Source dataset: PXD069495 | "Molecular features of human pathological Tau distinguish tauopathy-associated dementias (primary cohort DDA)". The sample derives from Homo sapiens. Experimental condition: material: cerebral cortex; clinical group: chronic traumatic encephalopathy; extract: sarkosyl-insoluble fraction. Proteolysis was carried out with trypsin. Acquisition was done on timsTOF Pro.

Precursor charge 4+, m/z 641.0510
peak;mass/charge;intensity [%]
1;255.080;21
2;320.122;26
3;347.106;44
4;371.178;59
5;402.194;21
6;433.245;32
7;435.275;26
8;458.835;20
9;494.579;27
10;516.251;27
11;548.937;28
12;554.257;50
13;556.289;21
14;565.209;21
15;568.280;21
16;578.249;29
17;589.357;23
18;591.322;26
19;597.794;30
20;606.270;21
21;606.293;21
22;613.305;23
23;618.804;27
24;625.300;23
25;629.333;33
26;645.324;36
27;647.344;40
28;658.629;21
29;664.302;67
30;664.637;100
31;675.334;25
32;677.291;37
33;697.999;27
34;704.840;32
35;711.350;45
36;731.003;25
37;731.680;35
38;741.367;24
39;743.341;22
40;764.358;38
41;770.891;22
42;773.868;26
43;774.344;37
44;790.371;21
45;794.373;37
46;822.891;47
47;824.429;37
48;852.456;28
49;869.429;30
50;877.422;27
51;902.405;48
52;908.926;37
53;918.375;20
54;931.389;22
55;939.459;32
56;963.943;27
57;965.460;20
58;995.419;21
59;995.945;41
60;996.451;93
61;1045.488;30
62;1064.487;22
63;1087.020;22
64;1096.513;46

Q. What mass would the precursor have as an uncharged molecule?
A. (m/z − 1.00728) × 4 = 2560.175 Da.

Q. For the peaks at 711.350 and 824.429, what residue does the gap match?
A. The interval measures 113.079 and matches leucine or isoleucine (L/I), residue mass 113.084.

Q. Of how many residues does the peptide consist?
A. Its length is 21 residues.

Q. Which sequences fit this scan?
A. C[Propionamide]PVTVC[Propionamide]GDVHGQFHDLM[Oxidation]ELFR (confidence 99%)

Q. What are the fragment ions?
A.
b3: 371.178
y3: 435.275
y13^3+: 548.937
y15^3+: 606.293
y16^3+: 664.302
y16^3+ isotope: 664.637
y11^2+: 704.840
y5: 711.350
y18^3+: 731.003
b13^2+: 743.341
y12-18^2+: 764.358
y13^2+: 822.891
y6: 824.429
y15^2+: 908.926
y7: 939.459
y16^2+: 995.945
y16^2+ isotope: 996.451
y17^2+: 1045.488
y18-18^2+: 1087.020